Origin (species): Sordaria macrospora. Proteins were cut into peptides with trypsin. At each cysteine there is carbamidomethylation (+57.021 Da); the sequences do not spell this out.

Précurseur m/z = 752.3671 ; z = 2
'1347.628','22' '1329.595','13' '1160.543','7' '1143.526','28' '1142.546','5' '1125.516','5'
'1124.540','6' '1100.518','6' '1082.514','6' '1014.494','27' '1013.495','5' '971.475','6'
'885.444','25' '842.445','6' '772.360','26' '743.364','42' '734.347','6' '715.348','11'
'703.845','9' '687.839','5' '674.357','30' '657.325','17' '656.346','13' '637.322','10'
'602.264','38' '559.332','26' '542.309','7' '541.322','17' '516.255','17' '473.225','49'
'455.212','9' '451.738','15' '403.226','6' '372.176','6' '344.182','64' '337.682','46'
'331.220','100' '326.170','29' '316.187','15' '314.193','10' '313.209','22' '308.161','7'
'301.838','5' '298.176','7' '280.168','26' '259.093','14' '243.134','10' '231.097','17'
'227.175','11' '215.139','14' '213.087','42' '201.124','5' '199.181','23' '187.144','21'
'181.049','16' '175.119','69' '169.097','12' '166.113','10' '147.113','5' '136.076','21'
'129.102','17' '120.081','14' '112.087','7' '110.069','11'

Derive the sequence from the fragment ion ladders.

Precursor record: m/z 752.3671 | charge 2+ | neutral mass 1502.720 Da.

The y ladder begins at 19.018 (water plus a proton) and is read from the C-terminus:
y1 175.119: +156.101 = R
y2 331.220: +156.101 = R
y4 559.332: +228.112 = maybe D + L/I, or E + V, or M + P; order not shown
y5 674.357: +115.025 = D
y? 1160.543: +486.186 = a gap, not read here
The whole peptide (MH+) lies 343.18 above the last y ion, matching a gap, not read here

b series, reading in from the N-terminus, initial value a proton (1.007):
b2 231.097: +230.090 = maybe E + T, or M + V; order not shown
b3 344.182: +113.085 = L/I
b4 473.225: +129.043 = E
b5 602.264: +129.039 = E
b6 715.348: +113.084 = L/I

The complement of y 674.357 lies 115.03 from b 715.348: D

Partial sequence: [230.090]LEELDD[228.112]RR. Any L could be I.

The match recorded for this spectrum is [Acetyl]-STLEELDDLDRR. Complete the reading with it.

Gap 230.090 -> [Acetyl]-ST (230.090)
Gap 228.112 -> LD (228.111)
The peptide's calculated mass is 1502.721 Da.

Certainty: 99%
Ion assignments: imm(R-17) = 112.087 | y1 = 175.119 | TL-28 internal = 187.144 | b2-18 = 213.087 | TL internal = 215.139 | b2 = 231.097 | LE internal = 243.134 | EE internal = 259.093 | y2-18 = 313.209 | y2-17 = 314.193 | a3 = 316.187 | b3-18 = 326.170 | y2 = 331.220 | b3 = 344.182 | LEE internal = 372.176 | y7^2+ = 451.738 | b4-18 = 455.212 | b4 = 473.225 | y8^2+ = 516.255 | y4-18 = 541.322 | y4-17 = 542.309 | y4 = 559.332 | b5 = 602.264 | y10^2+ = 637.322 | y5-18 = 656.346 | y5-17 = 657.325 | y5 = 674.357 | y11^2+ = 687.839 | b6 = 715.348 | prec-18^2+ = 743.364 | y6-17 = 772.360 | y7-17 = 885.444 | y8-18 = 1013.495 | y8-17 = 1014.494 | y9-18 = 1142.546 | y9-17 = 1143.526 | y9 = 1160.543